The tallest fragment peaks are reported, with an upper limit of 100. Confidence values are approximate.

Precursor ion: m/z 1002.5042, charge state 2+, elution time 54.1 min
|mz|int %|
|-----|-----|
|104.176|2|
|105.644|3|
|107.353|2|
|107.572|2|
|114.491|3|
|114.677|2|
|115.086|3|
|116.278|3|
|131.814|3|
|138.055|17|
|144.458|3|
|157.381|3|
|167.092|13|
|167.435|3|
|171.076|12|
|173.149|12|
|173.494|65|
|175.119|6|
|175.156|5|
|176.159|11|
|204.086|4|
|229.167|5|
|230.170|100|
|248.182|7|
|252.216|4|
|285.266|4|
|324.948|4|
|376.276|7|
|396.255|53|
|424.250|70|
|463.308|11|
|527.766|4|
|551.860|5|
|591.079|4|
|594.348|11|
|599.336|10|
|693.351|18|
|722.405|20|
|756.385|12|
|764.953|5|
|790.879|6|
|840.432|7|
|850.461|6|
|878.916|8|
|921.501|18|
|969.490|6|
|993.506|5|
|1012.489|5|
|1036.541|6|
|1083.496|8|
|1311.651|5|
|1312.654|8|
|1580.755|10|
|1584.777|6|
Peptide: (+229.16)-H(+57.02)PGDFGADAQGAMSK(+229.16), 0.90
Modifications: a TMT 6/10/11-plex tag on the N-terminus, carbamidomethylation on H1 and a TMT 6/10/11-plex tag on K15
Monoisotopic mass: 2002.9937 Da
Precursor mass error: +0.1 ppm
Share of listed intensity explained: 57%
Precursor neutral mass: 2002.994 Da
Fragment annotation: y_1 at 376.28, y_2 at 463.31, y_3 at 594.35, y_5 at 722.41, y_6 at 850.46, y_7 at 921.50, y_8 at 1036.54, y_11 at 1311.65, y_14 at 1580.76, y_14 2+ at 790.88, b_1 at 424.25, b_4 at 693.35, b_8 at 1083.50, a_1 at 396.26, precursor-H2O 2+ at 993.51, whole tag at 230.17, y_11 isotope at 1312.65

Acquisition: The origin of the sample is Sus scrofa domesticus. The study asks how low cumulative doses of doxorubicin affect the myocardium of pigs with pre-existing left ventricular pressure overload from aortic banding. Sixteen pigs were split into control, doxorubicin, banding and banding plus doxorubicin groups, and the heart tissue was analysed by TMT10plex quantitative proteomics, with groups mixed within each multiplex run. Experimental condition: strain: Large White; material: myocardial tissue. Digestion was done with trypsin. Acquisition details: instrument Orbitrap Fusion, fragmentation HCD.